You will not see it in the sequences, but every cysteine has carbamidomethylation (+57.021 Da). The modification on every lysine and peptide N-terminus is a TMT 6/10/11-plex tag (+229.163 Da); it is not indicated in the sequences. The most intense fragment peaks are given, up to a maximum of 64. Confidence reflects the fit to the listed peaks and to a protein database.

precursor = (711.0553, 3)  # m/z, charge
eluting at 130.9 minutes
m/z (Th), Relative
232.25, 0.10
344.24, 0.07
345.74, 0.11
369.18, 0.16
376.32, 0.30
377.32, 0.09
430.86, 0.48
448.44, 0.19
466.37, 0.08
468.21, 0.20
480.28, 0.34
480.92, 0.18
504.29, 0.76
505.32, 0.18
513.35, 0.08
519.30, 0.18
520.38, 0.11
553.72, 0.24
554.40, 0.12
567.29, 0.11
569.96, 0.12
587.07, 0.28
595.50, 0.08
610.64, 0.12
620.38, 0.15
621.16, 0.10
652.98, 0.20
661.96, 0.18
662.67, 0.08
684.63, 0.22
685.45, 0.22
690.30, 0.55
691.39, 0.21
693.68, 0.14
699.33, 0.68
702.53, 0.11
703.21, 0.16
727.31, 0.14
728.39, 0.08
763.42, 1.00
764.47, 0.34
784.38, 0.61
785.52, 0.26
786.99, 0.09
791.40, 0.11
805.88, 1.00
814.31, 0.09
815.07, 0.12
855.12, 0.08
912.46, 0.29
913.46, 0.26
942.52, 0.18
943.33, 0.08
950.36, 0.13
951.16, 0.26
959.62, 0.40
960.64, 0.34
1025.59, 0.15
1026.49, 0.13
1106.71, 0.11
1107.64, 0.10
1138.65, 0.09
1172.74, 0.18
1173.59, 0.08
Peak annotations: 232.25 [y2]; 369.18 [y3]; 468.21 [y4]; 567.29 [y5]; 727.31 [y6]; 784.38 [y7]; 912.46 [y8]; 1025.59 [y9]; 513.35 [y9++]; 1172.74 [y10]; 587.07 [y10++]; 519.30 [b3]; 763.42 [b5]; 430.86 [b6++]; 959.62 [b7]; 480.28 [b7++]; 1106.71 [b8]; 553.72 [b8++]; 610.64 [b9++]; 703.21 [b11++]; 728.39 [y6 isotope]; 764.47 [b5 isotope]; 785.52 [y7 isotope]; 1026.49 [y9 isotope]; 1173.59 [y10 isotope]
Potential peptides:
1. FAAPFPVFLQGCVVHGR (high)
Chemical formula: C98[13C]4H152N25[15N]O22S
Matched intensity: 43%
Bonds covered: 12 of 16
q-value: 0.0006
Organism: Paratrimastix pyriformis
Measured neutral mass: 2130.144 Da

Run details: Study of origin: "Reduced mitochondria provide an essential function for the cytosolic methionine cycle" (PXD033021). The sample was prepared from Paratrimastix pyriformis. Sample details: material: cells; tmt channels: differential centrifugation subcellular fractions (LOPIT). enzyme=trypsin. Data were collected with CID fragmentation on Orbitrap Fusion. Fragment masses are of low resolution, good to about 0.5 m/z.